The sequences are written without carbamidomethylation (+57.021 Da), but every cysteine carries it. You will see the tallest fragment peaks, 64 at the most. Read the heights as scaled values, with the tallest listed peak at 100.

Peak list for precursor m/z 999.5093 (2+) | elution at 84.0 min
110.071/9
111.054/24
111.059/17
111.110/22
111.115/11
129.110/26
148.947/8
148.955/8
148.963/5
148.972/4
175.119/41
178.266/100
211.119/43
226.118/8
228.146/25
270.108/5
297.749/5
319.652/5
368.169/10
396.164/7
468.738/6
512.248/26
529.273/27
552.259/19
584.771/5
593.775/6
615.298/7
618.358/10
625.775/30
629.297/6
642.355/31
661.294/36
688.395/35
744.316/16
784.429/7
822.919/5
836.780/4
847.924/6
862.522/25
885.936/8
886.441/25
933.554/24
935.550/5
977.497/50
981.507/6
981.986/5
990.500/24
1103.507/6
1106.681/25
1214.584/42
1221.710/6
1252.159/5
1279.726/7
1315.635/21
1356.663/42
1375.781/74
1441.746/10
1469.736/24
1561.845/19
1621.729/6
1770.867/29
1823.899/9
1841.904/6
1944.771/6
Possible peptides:
- ARPGSTITPQMSELPQER (prob. 90%)
PTMs: none
Molecular formula: C83H140N26O29S
Monoisotopic mass: 1997.0000 Da
Explained intensity: 35%
Bond coverage: 7 of 17
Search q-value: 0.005
Organism: Rhizobium etli
Observed mass: 1997.004 Da
Peak annotations: y1 (175.119), b2-NH3 (211.119), b2 (228.146), y4-NH3 (512.248), y4 (529.273), y5 (642.355), b8 (784.429), b16++ (847.924), y16++ (885.936), parent-H2O++ (990.500), y10 (1214.584), y11 (1315.635), b13 (1356.663), a14 (1441.746), b14 (1469.736), y16 (1770.867), b17 (1823.899)

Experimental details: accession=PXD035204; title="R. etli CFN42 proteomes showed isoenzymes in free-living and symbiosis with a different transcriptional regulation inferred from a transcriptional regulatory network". The sample derives from Rhizobium etli CFN 42. Cells lysed in urea/CHAPS, reduced, alkylated with IAA, ethanol-precipitated, lysines chemically acetylated, trypsin-digested, SDC removed; nano-LC-MS/MS on Orbitrap, MaxQuant label-free identification. Sample details: strain: CFN42; material: free-living cells; setting: free-living culture; time: 6 h growth; medium: minimal medium with ammonium chloride and succinate. Cleavage enzyme: trypsin. Spectra from LTQ, fragmentation method HCD.